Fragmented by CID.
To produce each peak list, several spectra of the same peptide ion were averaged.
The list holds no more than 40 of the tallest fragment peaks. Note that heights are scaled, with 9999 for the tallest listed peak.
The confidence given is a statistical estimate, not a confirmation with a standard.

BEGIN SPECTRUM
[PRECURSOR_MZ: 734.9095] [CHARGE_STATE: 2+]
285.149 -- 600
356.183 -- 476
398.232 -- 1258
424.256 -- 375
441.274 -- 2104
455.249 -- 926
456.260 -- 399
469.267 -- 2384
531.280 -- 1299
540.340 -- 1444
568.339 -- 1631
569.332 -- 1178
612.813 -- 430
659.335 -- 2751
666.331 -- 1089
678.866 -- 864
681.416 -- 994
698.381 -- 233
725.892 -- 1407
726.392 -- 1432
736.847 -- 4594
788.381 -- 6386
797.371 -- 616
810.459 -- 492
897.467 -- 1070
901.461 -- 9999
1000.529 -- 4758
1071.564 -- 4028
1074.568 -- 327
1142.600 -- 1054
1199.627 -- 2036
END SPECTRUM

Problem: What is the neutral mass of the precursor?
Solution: 1467.804 Da, obtained as 2 × (m/z − 1.00728).

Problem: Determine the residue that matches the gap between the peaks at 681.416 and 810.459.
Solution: Gap 129.043: glutamate (E), residue mass 129.043.

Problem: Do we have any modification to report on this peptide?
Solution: Modifications to report: none.

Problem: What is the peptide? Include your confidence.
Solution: LGVGAAVLEQGDALR [99%]

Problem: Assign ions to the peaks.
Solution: [(531.28, "y5"), (659.34, "y6"), (788.38, "y7"), (901.46, "y8"), (1000.53, "y9"), (1071.56, "y10"), (1142.60, "y11"), (1199.63, "y12"), (398.23, "b5"), (469.27, "b6"), (568.34, "b7"), (681.42, "b8"), (810.46, "b9"), (456.26, "y4-H2O"), (441.27, "a6"), (540.34, "a7"), (725.89, "p-H2O 2+"), (726.39, "p-NH3 2+"), (285.15, "internal GVGA")]

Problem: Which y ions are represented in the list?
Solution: y5, y6, y7, y8, y9, y10, y11 and y12.